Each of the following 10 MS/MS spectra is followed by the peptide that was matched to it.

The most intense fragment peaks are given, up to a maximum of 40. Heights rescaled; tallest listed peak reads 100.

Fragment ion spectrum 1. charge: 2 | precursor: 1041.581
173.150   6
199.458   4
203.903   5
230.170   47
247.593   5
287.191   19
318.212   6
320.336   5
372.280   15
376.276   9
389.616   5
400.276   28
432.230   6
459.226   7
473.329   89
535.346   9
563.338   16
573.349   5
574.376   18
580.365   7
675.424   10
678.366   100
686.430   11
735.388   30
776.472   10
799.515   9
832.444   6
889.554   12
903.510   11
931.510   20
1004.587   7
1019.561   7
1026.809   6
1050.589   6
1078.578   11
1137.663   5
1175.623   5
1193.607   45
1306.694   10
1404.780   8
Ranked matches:
1) (+229.16)-GLYDGPVFDLTTTPK(+229.16) (confidence 99%)
Modified residues: a TMT 6/10/11-plex tag on the N-terminus and a TMT 6/10/11-plex tag on K15; Formula: C91[13C]8H154N18[15N]2O28; Protein: Dihydropyrimidinase like 3 (DPYSL3, A0A8I3PFJ6); Taxon: Canis lupus
Matched peaks: cleaved tag 230.170, b1 287.191, a2 372.280, y1 376.276, b2 400.276, PVFD internal 459.226, y2 473.329, a3 535.346, b3 563.338, y3 574.376, y4 675.424, b4 678.366, b5 735.388, y5 776.472, b6 832.444, y6 889.554, a7 903.510, b7 931.510, y7 1004.587, a8 1050.589, b8 1078.578, b9 1193.607, b10 1306.694

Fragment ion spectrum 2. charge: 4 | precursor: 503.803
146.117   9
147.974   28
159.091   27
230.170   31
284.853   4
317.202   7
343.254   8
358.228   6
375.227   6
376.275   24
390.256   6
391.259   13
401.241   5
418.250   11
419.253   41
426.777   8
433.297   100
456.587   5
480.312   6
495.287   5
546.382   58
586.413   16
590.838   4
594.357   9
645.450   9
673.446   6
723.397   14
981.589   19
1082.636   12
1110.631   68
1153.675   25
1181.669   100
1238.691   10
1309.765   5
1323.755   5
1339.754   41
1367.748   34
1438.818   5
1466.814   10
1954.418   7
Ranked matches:
1) (+229.16)-QHK(+229.16)EEAWVIGK(+229.16) (confidence 99%)
Modified residues: a TMT 6/10/11-plex tag on the N-terminus, a TMT 6/10/11-plex tag on K3 and a TMT 6/10/11-plex tag on K11; Formula: C84[13C]12H153N20[15N]3O23
Matched peaks: immonium W 159.091, cleaved tag 230.170, b3(3+) 284.853, b1 358.228, y1 376.275, b3(2+) 426.777, y2 433.297, b7(3+) 456.587, b2 495.287, y3 546.382, y4 645.450, b4 981.589, a5 1082.636, b5 1110.631, a6 1153.675, b6 1181.669, a7 1339.754, b7 1367.748, a8 1438.818, b8 1466.814

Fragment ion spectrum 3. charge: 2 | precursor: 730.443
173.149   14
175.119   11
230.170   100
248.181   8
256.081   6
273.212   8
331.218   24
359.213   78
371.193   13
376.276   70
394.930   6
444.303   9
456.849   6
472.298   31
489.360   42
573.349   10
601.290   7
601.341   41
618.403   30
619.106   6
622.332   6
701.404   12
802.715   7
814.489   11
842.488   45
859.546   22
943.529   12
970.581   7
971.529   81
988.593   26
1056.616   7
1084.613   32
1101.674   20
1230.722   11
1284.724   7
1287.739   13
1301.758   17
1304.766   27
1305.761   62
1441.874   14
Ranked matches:
1) (+229.16)-EIEQLEIK(+229.16) (confidence 99%)
Modified residues: a TMT 6/10/11-plex tag on the N-terminus and a TMT 6/10/11-plex tag on K8; Formula: C60[13C]8H116N12[15N]2O20; Protein: Non-SMC condensin I complex subunit G (NCAPG, A0A8C0RWW9); Taxon: Canis lupus
Matched peaks: cleaved tag 230.170, a1 331.218, b1 359.213, IEQ internal 371.193, y1 376.276, a2 444.303, b2 472.298, y2 489.360, a3 573.349, b3 601.341, y3 618.403, a5 814.489, b5 842.488, y5 859.546, a6 943.529, y6-H2O 970.581, b6 971.529, y6 988.593, a7 1056.616, b7 1084.613, y7 1101.674

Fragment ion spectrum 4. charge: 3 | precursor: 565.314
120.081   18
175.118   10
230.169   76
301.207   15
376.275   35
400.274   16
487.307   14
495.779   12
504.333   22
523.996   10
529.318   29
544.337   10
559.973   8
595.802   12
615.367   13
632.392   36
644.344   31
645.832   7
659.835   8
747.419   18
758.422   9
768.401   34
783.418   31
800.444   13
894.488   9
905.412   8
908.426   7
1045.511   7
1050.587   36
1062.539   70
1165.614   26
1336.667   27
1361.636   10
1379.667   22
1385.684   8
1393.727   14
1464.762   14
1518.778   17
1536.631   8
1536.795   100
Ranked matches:
1) (+229.16)-AVEDRFDQQK(+229.16) (confidence 99%)
Modified residues: a TMT 6/10/11-plex tag on the N-terminus and a TMT 6/10/11-plex tag on K10; Formula: C68[13C]8H122N18[15N]2O23; Protein: Desmoplakin (DSP, A0A8I3P212); Taxon: Canis lupus
Matched peaks: immonium F 120.081, cleaved tag 230.169, b1 301.207, y1 376.275, b2 400.274, y2-NH3 487.307, y2 504.333, b3 529.318, b8(2+) 595.802, y3-NH3 615.367, y3 632.392, b4 644.344, b9(2+) 659.835, y4 747.419, b5-NH3 783.418, b5 800.444, y5 894.488, b7-NH3 1045.511, y6 1050.587, b7 1062.539, y7 1165.614, y9 1393.727

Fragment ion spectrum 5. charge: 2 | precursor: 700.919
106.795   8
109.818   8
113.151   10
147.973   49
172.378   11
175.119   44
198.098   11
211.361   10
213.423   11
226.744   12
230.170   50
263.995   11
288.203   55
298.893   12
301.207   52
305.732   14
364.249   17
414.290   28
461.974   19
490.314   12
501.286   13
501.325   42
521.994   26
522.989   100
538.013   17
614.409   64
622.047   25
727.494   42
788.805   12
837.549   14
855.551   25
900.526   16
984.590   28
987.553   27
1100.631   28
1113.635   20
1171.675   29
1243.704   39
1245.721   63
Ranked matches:
1) (+229.16)-ALSLLQEELR (confidence 99%)
Modified residues: a TMT 6/10/11-plex tag on the N-terminus; Formula: C59[13C]4H110N15[15N]O19; Protein: Cell cycle progression 1 (CCPG1, A0A8C0NCQ9); Taxon: Canis lupus
Matched peaks: y1 175.119, cleaved tag 230.170, y2 288.203, b1 301.207, b2 414.290, b3 501.325, b4 614.409, b5 727.494, b6-H2O 837.549, b6 855.551, y7 900.526, b7 984.590, y8 987.553, y9 1100.631, b8 1113.635

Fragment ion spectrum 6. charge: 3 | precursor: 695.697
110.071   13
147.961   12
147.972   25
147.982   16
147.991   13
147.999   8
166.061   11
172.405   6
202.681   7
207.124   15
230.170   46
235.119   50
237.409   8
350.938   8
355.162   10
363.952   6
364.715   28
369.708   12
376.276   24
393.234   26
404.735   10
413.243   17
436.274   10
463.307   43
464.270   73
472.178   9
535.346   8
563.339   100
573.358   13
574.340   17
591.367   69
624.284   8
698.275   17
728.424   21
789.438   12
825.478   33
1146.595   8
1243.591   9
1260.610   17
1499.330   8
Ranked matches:
1) (+229.16)-YAVPEQNNDPHQSK(+229.16) (confidence 99%)
Modified residues: a TMT 6/10/11-plex tag on the N-terminus and a TMT 6/10/11-plex tag on K14; Formula: C85[13C]8H143N23[15N]2O29; Protein: WD repeat domain 36 (WDR36, A0A8C0N4T9); Taxon: Canis lupus
Matched peaks: immonium H 110.071, PH-CO internal 207.124, cleaved tag 230.170, PH internal 235.119, PEQ internal 355.162, y4(2+) 364.715, y1 376.276, b1 393.234, y5(2+) 413.243, a2 436.274, y2 463.307, b2 464.270, QNND internal 472.178, a3 535.346, b3 563.339, y3-H2O 573.358, y3-NH3 574.340, y3 591.367, PEQNND internal 698.275, y4 728.424, b5 789.438, y5 825.478, b9 1260.610

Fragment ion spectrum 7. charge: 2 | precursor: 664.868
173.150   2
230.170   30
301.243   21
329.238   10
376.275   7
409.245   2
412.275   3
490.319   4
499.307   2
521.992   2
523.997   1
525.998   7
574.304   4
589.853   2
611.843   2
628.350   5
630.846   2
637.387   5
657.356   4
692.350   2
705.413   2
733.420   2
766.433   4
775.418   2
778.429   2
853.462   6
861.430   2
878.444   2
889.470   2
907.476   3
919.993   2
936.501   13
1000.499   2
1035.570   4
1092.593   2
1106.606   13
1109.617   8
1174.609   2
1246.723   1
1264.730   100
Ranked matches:
1) (+229.16)-VM(+15.99)SEFNK(+229.16) (confidence 99%)
Modified residues: a TMT 6/10/11-plex tag on the N-terminus, oxidation on M2 and a TMT 6/10/11-plex tag on K7; Formula: C53[13C]8H99N11[15N]2O17S; Protein: CD63 antigen (CD63, A0A8C0RX07); Taxon: Canis lupus
Matched peaks: cleaved tag 230.170, a1 301.243, b1 329.238, y1 376.275, b2-CH4SO 412.275, y2 490.319, b3-CH4SO 499.307, b4-CH4SO 628.350, y3 637.387, b4 692.350, y4 766.433, b5-CH4SO 775.418, y5 853.462, y6-CH4SO 936.501, y6 1000.499

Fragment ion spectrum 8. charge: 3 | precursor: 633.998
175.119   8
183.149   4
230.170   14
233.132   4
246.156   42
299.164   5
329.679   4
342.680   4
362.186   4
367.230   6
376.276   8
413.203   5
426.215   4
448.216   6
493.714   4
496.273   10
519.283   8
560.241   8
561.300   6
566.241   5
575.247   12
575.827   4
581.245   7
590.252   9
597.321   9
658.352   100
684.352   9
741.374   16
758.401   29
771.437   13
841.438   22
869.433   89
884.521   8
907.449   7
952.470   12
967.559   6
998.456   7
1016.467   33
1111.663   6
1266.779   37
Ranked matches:
1) (+229.16)-HETSGQM(+15.99)LLPLSDAR (confidence 99%)
Modified residues: a TMT 6/10/11-plex tag on the N-terminus and oxidation on M7; Formula: C77[13C]4H135N22[15N]O27S; Protein: Plectin (PLEC, A0A8I3N0L9); Taxon: Canis lupus
Matched peaks: y1 175.119, cleaved tag 230.170, y2 246.156, b3(2+) 299.164, y6(2+) 329.679, b4(2+) 342.680, b5-H2O(2+) 362.186, b1 367.230, PLSD internal 413.203, b6-H2O(2+) 426.215, y4 448.216, b2 496.273, y5 561.300, b3 597.321, y6 658.352, b4 684.352, b5 741.374, y7 771.437, a6 841.438, b6 869.433, y8 884.521, b7-CH4SO 952.470, y9-CH4SO 967.559, b7-H2O 998.456, b7 1016.467

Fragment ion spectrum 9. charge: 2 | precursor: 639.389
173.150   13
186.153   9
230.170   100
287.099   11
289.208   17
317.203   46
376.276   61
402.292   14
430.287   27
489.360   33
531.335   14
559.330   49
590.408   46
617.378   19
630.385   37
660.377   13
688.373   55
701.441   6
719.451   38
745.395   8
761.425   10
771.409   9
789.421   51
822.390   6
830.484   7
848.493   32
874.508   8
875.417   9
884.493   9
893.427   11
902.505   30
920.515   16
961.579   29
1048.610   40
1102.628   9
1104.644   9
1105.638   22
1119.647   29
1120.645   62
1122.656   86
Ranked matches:
1) (+229.16)-SLEETLK(+229.16) (confidence 95%)
Modified residues: a TMT 6/10/11-plex tag on the N-terminus and a TMT 6/10/11-plex tag on K7; Formula: C51[13C]8H102N10[15N]2O18
Matched peaks: cleaved tag 230.170, a1 289.208, b1 317.203, y1 376.276, a2 402.292, b2 430.287, y2 489.360, a3 531.335, b3 559.330, y3 590.408, precursor-H2O(2+) 630.385, a4 660.377, b4 688.373, y4-H2O 701.441, y4 719.451, a5 761.425, b5-H2O 771.409, b5 789.421, y5-H2O 830.484, y5 848.493, a6 874.508, b6-H2O 884.493, b6 902.505, y6 961.579

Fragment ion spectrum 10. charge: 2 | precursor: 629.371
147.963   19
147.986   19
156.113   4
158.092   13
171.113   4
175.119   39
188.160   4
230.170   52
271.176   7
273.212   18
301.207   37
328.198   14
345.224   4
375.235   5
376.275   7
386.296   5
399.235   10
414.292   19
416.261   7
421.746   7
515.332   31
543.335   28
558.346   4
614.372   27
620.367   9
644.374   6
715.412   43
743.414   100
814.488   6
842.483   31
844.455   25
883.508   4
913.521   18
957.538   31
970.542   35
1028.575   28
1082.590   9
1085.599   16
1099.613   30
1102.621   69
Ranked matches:
1) (+229.16)-ALEAEVAGLR (confidence 99%)
Modified residues: a TMT 6/10/11-plex tag on the N-terminus; Formula: C52[13C]4H97N14[15N]O17; Protein: Myosin heavy chain 14 (MYH14, A0A8C0SH75); Taxon: Canis lupus
Matched peaks: y1-NH3 158.092, VA internal 171.113, y1 175.119, cleaved tag 230.170, y2-NH3 271.176, a1 273.212, b1 301.207, y3-NH3 328.198, y3 345.224, a2 386.296, y4-NH3 399.235, b2 414.292, y4 416.261, y5 515.332, b3 543.335, b4 614.372, precursor-H2O(2+) 620.367, y6 644.374, y7 715.412, b5 743.414, a6 814.488, b6 842.483, y8 844.455, b7 913.521, y9 957.538, b8 970.542

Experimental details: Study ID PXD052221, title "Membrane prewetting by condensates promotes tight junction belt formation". Taxonomy: Canis lupus familiaris. The digest was prepared with trypsin. Source instrument: Orbitrap Fusion Lumos.